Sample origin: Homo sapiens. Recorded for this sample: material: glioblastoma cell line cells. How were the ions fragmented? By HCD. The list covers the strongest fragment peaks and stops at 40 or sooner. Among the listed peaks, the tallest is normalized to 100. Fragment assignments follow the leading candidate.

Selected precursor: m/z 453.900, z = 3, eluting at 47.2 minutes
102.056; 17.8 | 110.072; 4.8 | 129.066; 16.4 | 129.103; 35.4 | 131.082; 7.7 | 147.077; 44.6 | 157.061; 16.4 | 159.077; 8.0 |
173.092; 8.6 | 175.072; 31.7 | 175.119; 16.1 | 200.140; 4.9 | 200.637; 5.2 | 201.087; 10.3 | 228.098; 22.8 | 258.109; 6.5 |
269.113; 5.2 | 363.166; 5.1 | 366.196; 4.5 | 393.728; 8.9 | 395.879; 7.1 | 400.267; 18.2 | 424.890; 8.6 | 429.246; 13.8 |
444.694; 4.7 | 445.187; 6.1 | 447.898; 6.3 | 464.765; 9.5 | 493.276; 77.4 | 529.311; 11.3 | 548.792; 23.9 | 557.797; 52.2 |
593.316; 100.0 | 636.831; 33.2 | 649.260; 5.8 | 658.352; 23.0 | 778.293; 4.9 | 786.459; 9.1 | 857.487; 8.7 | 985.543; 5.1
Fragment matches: immonium E at 102.056; int GA at 129.066; int SA-CO at 131.082; a2 at 147.077; b2-H2O at 157.061; int SA at 159.077; int AE-CO at 173.092; b2 at 175.072; y1 at 175.119; int AK at 200.140; y3++ at 200.637; int AE at 201.087; b3-H2O at 228.098; int AEG at 258.109; y6++ at 393.728; y11+++ at 395.879; y3 at 400.267; y12+++ at 424.890; y7++ at 429.246; parent-H2O+++ at 447.898; y8++ at 464.765; y9++ at 493.276; y4 at 529.311; y10-H2O++ at 548.792; y10++ at 557.797; y11++ at 593.316; y12++ at 636.831; y5 at 658.352; y7 at 857.487; y9 at 985.543
Leading candidate: SSAEGAAKEEPKR (0.99)
PTMs: none
Monoisotopic mass: 1358.6790 Da
Cleavages seen: 11 of 12
Species: Homo sapiens
Order taken from the database: P11-K12